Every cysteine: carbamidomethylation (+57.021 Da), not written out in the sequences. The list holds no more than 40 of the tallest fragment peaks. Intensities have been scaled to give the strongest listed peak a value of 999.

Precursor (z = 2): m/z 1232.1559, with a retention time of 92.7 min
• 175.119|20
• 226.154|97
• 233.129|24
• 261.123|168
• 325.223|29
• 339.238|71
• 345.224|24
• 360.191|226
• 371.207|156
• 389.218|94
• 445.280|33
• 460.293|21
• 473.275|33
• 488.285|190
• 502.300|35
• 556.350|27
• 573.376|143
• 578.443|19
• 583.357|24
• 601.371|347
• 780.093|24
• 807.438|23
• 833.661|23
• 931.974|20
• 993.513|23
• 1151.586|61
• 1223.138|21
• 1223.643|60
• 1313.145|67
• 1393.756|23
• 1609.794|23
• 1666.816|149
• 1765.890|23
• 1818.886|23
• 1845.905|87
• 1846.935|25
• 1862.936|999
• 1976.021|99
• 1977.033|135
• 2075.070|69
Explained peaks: 175.119 = y1 | 345.224 = y3 | 807.438 = y7 | 993.513 = y8 | 1151.586 = y10 | 1609.794 = y15 | 1666.816 = y16 | 1765.890 = y17 | 1862.936 = y18 | 931.974 = y18++ | 1976.021 = y19 | 226.154 = b2 | 389.218 = b3 | 488.285 = b4 | 601.371 = b5 | 1845.905 = y18-NH3 | 371.207 = b3-H2O | 583.357 = b5-H2O | 460.293 = a4 | 573.376 = a5 | 1223.138 = parent-H2O++ | 1223.643 = parent-NH3++ | 233.129 = internal-PY-CO | 261.123 = internal-PY | 360.191 = internal-PYV | 473.275 = internal-PYVI | 1977.033 = y19 isotope
Putative peptide: KPYVIPVGGSNSLGTWGYIEAVR (almost certain)
Modifications: none | Theoretical neutral mass: 2462.2958 Da | Precursor error: +0.6 ppm | Bonds covered: 12 of 22 | Source protein: 1-aminocyclopropane-1-carboxylate deaminase (KK1_023760, A0A151TK55) | Observed mass: 2462.297 Da

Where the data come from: Source organism: Cajanus cajan. Conditions of this sample: material: leaf. The protein sample was treated with trypsin for digestion. MS instrument: Q Exactive HF.